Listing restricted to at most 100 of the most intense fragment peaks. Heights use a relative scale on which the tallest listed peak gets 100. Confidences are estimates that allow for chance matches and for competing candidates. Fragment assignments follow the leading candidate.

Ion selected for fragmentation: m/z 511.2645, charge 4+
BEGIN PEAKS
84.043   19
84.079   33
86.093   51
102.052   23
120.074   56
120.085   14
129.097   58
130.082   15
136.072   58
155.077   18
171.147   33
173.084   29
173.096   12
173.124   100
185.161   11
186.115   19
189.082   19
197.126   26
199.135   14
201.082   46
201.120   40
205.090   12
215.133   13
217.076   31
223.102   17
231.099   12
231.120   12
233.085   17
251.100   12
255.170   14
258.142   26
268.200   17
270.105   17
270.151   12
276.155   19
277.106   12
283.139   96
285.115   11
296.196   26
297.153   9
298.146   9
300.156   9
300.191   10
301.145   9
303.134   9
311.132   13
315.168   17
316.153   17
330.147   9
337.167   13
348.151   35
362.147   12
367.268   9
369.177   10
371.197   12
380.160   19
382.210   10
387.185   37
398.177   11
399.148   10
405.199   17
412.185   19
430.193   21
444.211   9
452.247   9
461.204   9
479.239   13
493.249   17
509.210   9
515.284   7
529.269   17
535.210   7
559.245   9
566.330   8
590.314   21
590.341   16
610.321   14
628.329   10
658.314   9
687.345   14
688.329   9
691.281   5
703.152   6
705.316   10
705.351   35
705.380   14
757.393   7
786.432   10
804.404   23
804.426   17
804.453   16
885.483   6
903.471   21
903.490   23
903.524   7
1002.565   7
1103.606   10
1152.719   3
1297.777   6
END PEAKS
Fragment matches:
* 276.16 = y2
* 405.20 = y3
* 590.31 = y5
* 705.35 = y6
* 804.40 = y7
* 903.47 = y8
* 452.25 = y8(2+)
* 1002.57 = y9
* 1103.61 = y10
* 348.15 = b3
* 258.14 = y2-H2O
* 387.19 = y3-H2O
* 515.28 = y4-H2O
* 885.48 = y8-H2O
* 330.15 = b3-H2O
Plausible peptides:
1. AEFYSEVLTVVVDGKEEK (very high, 99%)
Modified residues: none | Elemental formula: C92H144N20O32 | Intensity explained: 15% | Backbone bonds with an ion: 9 of 17 | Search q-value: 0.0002 | Species: Klebsiella pneumoniae | Measured neutral mass: 2041.029 Da | Stretches of unproven order: A1-F3, Y4-L8, G14-K15, E17-K18

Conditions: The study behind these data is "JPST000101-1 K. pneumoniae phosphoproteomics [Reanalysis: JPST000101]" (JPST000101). Biological source: Klebsiella pneumoniae. Proteins were cut into peptides with trypsin. Instrument: TripleTOF 5600.